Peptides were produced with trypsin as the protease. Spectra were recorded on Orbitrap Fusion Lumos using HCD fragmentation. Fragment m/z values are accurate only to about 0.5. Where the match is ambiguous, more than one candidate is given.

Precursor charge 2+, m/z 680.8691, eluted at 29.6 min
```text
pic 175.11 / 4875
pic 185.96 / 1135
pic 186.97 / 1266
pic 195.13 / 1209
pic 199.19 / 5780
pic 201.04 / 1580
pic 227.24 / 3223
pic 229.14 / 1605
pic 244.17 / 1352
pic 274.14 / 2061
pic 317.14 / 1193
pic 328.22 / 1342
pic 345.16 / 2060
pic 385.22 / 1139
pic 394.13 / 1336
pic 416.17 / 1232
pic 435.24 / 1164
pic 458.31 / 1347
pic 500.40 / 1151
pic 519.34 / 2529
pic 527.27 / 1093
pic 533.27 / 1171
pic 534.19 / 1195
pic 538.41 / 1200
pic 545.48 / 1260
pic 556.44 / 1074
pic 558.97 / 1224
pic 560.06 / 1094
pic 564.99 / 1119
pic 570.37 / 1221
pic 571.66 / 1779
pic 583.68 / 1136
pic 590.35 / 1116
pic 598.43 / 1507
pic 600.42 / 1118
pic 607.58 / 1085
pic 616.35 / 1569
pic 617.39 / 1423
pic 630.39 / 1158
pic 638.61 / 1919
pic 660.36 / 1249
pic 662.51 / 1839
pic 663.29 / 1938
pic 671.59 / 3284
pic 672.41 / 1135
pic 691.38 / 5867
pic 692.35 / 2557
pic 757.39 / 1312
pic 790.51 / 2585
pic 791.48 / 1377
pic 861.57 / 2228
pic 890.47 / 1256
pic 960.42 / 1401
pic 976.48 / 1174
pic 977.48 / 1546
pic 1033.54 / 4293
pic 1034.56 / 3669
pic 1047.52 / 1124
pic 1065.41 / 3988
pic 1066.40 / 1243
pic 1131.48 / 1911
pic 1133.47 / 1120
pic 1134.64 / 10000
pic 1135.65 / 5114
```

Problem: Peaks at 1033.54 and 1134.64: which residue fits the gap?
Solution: With a residue mass of 101.05, threonine (T) matches the gap of 101.10.

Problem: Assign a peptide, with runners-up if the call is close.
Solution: LITGDAVTASDAVK, firm, 99%

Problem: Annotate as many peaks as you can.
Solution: 199.19 (a2) | 227.24 (b2) | 317.14 (y3) | 328.22 (b3) | 385.22 (b4) | 500.40 (b5) | 519.34 (y5) | 590.35 (y6) | 671.59 (precursor-H2O^2) | 691.38 (y7) | 692.35 (y7+i) | 790.51 (y8) | 791.48 (y8+i) | 861.57 (y9) | 976.48 (y10) | 1033.54 (y11) | 1134.64 (y12) | 1135.65 (y12+i)

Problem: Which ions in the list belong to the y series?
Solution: y3, y5, y6, y7, y8, y9, y10, y11 and y12.

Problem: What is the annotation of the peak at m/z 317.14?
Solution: m/z 317.14 is due to y3, that is, the last 3 residues (AVK), charge 1+.

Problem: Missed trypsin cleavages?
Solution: None.

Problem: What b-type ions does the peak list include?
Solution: b2, b3, b4 and b5.